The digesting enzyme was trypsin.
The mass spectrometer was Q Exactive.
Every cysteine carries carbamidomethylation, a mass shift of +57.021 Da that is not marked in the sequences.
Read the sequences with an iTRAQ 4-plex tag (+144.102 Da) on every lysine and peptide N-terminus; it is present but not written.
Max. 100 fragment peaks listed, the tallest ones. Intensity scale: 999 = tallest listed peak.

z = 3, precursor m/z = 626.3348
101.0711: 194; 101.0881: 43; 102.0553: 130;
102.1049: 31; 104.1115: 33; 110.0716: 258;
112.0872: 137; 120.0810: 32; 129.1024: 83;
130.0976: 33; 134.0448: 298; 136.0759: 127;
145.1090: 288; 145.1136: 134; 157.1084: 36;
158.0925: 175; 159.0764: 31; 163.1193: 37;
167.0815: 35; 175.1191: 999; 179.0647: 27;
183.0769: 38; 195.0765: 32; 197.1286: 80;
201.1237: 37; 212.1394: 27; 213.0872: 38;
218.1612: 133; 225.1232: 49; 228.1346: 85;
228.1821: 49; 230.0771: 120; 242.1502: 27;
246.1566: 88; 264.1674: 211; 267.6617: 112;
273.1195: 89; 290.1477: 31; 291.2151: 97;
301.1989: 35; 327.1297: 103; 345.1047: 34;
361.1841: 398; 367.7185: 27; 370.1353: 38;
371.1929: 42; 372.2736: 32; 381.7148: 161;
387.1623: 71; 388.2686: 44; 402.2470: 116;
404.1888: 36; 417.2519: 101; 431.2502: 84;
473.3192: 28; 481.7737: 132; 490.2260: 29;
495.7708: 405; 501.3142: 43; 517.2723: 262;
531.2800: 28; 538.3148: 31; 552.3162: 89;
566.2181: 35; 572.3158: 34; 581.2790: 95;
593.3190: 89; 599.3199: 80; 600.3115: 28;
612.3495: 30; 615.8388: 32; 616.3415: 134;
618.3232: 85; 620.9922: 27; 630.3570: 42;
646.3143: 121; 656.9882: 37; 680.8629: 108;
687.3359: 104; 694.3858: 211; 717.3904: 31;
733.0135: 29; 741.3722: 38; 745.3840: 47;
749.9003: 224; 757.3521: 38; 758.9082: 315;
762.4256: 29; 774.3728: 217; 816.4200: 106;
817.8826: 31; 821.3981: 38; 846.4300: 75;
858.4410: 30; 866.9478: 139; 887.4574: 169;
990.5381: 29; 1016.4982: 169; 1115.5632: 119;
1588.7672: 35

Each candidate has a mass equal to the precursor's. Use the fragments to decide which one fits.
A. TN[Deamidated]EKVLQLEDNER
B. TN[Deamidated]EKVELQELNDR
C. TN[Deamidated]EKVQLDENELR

It's B: TN[Deamidated]EKVELQELNDR. b and y ions matched: 12 for A, 23 for B and 14 for C.

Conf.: very strong, 99%
Explained peaks: immonium Q (101.0711), immonium E (102.0553), immonium R-NH3 (112.0872), tag ion (145.1090), y(1)-H2O (157.1084), y(1)-NH3 (158.0925), y(1) (175.1191), a(1) (218.1612), int. LN (228.1346), int. ND (230.0771), int. LQ (242.1502), b(1) (246.1566), y(2)-NH3 (273.1195), y(2) (290.1477), b(2) (361.1841), int. ELQ (371.1929), int. KV (372.2736), b(4)^2+ (381.7148), y(3)-NH3 (387.1623), int. EK (402.2470), y(3) (404.1888), b(5)^2+ (431.2502), b(3) (490.2260), b(6)^2+ (495.7708), int. EKV (501.3142), y(4) (517.2723), b(7)^2+ (552.3162), b(8)^2+ (616.3415), int. EKVE (630.3570), y(5) (646.3143), b(9)^2+ (680.8629), y(10)^2+ (694.3858), y(11)-H2O^2+ (749.9003), y(6)-NH3 (757.3521), y(11)^2+ (758.9082), b(4) (762.4256), y(6) (774.3728), y(12)^2+ (816.4200), y(7) (887.4574), b(6) (990.5381), y(8) (1016.4982), y(9) (1115.5632)